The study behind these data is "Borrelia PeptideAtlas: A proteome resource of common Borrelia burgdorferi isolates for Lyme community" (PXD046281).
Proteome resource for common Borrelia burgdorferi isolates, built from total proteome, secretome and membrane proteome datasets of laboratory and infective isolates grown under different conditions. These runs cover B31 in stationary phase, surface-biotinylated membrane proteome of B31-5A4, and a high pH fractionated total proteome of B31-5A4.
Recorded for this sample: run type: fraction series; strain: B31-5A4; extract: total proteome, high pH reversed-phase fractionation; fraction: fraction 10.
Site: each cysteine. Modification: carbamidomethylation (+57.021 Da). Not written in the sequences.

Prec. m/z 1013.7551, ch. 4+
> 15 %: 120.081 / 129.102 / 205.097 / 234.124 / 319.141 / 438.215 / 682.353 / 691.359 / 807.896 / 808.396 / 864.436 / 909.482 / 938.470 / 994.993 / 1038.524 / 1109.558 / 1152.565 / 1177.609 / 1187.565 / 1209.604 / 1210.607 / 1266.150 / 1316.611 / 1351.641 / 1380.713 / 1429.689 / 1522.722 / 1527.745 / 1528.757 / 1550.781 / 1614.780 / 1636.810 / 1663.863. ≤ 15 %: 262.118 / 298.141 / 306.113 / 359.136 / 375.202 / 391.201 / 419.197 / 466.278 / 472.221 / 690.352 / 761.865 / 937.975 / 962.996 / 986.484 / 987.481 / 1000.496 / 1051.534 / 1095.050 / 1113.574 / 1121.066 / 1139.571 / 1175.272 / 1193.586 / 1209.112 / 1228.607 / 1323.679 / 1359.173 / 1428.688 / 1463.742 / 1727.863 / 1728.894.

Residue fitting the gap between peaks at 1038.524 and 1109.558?
For a gap of 71.034, the match is alanine (A), with residue mass 71.037.

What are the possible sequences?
{"FGNFGIEDSIQKDALIDSLNFISM[Oxidation]GLTAENLSEKYR": "almost certain"}

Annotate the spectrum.
- Imm-F, 120.08
- b2, 205.10
- internal-NF-CO, 234.12
- internal-NF, 262.12
- b3, 319.14
- internal-LNF, 375.20
- internal-M[Oxidation]GLT, 419.20
- y3, 466.28
- y5, 682.35
- b14++, 761.87
- y14++, 807.90
- y14++ M+1, 808.40
- y15++, 864.44
- y7, 909.48
- y16++, 937.98
- y16++ M+1, 938.47
- y17-CH4SO++, 963.00
- y17-NH3++, 986.48
- y17++, 994.99
- y8, 1038.52
- y18++, 1051.53
- y19++, 1095.05
- y9, 1109.56
- y30+++, 1139.57
- y20++, 1152.57
- y10-NH3, 1193.59
- y21++, 1209.11
- y10, 1210.61
- y12, 1380.71
- y13-CH4SO, 1463.74
- b14, 1522.72
- y13, 1527.75
- y13 M+1, 1528.76
- y14-CH4SO, 1550.78
- y14, 1614.78
- y15-CH4SO, 1663.86
- y15, 1727.86
- y15 M+1, 1728.89

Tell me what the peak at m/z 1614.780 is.
m/z 1614.780: y14, the last 14 residues (SMGLTAENLSEKYR), charge 1+.

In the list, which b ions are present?
b2, b3 and b14.